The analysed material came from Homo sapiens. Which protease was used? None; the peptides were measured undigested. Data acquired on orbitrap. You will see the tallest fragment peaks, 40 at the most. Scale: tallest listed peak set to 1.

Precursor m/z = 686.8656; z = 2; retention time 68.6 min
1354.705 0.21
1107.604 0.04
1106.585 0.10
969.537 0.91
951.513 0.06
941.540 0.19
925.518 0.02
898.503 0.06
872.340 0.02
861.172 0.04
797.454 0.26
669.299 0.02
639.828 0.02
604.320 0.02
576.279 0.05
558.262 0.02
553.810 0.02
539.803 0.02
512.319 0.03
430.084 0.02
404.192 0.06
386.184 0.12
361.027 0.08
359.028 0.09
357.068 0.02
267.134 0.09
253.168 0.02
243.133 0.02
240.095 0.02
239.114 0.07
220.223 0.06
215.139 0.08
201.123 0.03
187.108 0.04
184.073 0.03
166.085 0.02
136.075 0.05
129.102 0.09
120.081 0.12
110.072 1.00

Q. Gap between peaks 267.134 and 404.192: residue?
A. The match is histidine (H): gap 137.058, residue mass 137.059.

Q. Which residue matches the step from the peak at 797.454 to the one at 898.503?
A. Difference 101.049, in line with threonine (T) (residue mass 101.048).

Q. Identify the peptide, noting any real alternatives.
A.
1. EIIRLGDTAHTF: 99%

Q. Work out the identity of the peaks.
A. y1 at 166.085 | y2 at 267.134 | y3 at 404.192 | y5 at 576.279 | b2 at 243.133 | b4 at 512.319 | b7 at 797.454 | b8 at 898.503 | b9 at 969.537 | b10 at 1106.585 | b10(2+) at 553.810 | b11(2+) at 604.320 | y3-H2O at 386.184 | y5-H2O at 558.262 | b9-H2O at 951.513 | a2 at 215.139 | a9 at 941.540 | int(HT) at 239.114 | Imm-H at 110.072 | Imm-F at 120.081

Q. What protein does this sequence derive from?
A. Centrosomal protein of 95 kDa (CEP95, Q96GE4), residues 180 to 191.

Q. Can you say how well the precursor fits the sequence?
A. The calculated m/z equals 686.8646; accordingly, the error equals +1.4 ppm.